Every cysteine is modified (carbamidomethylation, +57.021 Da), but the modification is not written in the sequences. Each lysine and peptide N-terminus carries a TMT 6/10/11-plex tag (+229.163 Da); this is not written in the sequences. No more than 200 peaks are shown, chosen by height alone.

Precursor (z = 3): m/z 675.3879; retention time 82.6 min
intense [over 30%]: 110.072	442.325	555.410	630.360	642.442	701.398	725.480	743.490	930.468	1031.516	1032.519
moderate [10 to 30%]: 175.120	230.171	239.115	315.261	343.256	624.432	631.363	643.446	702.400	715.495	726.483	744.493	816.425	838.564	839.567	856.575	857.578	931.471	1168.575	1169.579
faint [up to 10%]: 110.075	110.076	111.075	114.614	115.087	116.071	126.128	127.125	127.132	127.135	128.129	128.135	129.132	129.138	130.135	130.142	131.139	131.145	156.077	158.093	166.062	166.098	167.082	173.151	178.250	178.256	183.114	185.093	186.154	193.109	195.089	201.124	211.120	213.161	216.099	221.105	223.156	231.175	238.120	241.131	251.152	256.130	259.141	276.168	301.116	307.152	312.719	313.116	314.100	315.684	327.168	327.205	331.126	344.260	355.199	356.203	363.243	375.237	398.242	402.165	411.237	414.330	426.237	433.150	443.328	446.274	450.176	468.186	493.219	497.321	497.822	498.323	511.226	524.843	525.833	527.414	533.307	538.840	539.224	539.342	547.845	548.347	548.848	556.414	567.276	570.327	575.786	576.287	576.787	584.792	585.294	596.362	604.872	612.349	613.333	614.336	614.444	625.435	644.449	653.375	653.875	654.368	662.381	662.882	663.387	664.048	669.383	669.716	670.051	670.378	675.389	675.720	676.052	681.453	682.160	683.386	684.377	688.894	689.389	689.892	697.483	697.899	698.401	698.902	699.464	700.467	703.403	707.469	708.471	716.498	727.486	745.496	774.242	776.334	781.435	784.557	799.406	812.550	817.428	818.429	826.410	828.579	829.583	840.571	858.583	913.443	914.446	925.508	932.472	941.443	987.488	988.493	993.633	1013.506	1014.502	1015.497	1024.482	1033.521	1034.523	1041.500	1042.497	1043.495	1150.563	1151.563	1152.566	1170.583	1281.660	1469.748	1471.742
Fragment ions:
ion	m/z
y1	175.120
y2	276.168
y3	375.237
y4	446.274
y5	533.307
y6	630.360
y6^2	315.684
y7	701.398
y8	816.425
y9	930.468
y10	1031.516
y11	1168.575
y11^2	584.792
y12	1281.660
y14	1469.748
b1	343.256
b2	442.325
b3	555.410
b4	642.442
b5	743.490
b6	856.575
b7	993.633
b7^2	497.321
b8^2	547.845
b9^2	604.872
b10^2	662.381
b11^2	697.899
y1-17	158.093
y2-17	259.141
y6-18	612.349
y6-17	613.333
y7-18	683.386
y7-17	684.377
y8-17	799.406
y9-17	913.443
y10-18	1013.506
y11-18	1150.563
y11-18^2	575.786
b4-18	624.432
b5-18	725.480
b6-18	838.564
b8-18^2	538.840
b10-18^2	653.375
b11-18^2	688.894
b11-17^2	689.389
b13-17^2	781.435
a1	315.261
a2	414.330
a3	527.414
a4	614.444
a5	715.495
a6	828.579
precursor-18^3	669.383
precursor^3	675.389
internal PS-18	167.082
internal LS-18	183.114
internal PS	185.093
internal LS	201.124
internal HT-28	211.120
internal VL	213.161
internal TN	216.099
internal HT-18	221.105
internal IH-28	223.156
internal APS-18	238.120
internal HT	239.115
internal IH	251.152
internal APS	256.130
internal NDA	301.116
internal TND-18	313.116
internal APSA	327.168
internal TND	331.126
internal PSAV	355.199
internal TNDA	402.165
internal HTND	468.186
imm(H)	110.072
tag ion	230.171
reporter	126.128
reporter	127.125
reporter	127.132
reporter	127.135
reporter	128.129
reporter	128.135
reporter	129.132
reporter	129.138
reporter	130.135
reporter	130.142
reporter	131.139
reporter	131.145
imm(H) M+1	111.075
tag ion M+1	231.175
b1 M+1	344.260
internal PSAV M+1	356.203
b2 M+1	443.328
b7^2 M+1	497.822
b7^2 M+2	498.323
b8-18^2 M+1	539.342
b8^2 M+1	548.347
b8^2 M+2	548.848
b3 M+1	556.414
y11-18^2 M+1	576.287
y11-18^2 M+2	576.787
y11^2 M+1	585.294
y6-17 M+1	614.336
b4-18 M+1	625.435
y6 M+1	631.363
b4 M+1	643.446
b4 M+2	644.449
b10^2 M+1	662.882
b10^2 M+2	663.387
precursor-18^3 M+1	669.716
precursor-18^3 M+2	670.051
precursor^3 M+1	675.720
precursor^3 M+2	676.052
b11-17^2 M+1	689.892
b11^2 M+1	698.401
b11^2 M+2	698.902
y7 M+1	702.400
y7 M+2	703.403
a5 M+1	716.498
b5-18 M+1	726.483
b5-18 M+2	727.486
b5 M+1	744.493
b5 M+2	745.496
y8 M+1	817.428
y8 M+2	818.429
a6 M+1	829.583
b6-18 M+1	839.567
b6-18 M+2	840.571
b6 M+1	857.578
b6 M+2	858.583
y9-17 M+1	914.446
y9 M+1	931.471
y9 M+2	932.472
y10 M+1	1032.519
y10 M+2	1033.521
y10 M+3	1034.523
y11-18 M+1	1151.563
y11-18 M+2	1152.566
y11 M+1	1169.579
y11 M+2	1170.583
Possible sequences:
- LVLSTIHTNDAPSAVTR: 99%
Mods: only the fixed ones
Theoretical neutral mass: 2023.1265 Da
Error: +7.6 ppm
Explained intensity: 88%
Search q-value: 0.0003
Protein's organism: Desulfitobacterium hafniense
Measured neutral mass: 2023.142 Da

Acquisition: Organism: Desulfitobacterium hafniense DCB-2. Sample conditions: strain: DCB-2; material: cells; extract: OFF-Gel peptide fraction; fraction: 10. The proteins underwent trypsin digestion. Fragment spectra were generated by HCD and measured on Orbitrap Fusion Lumos.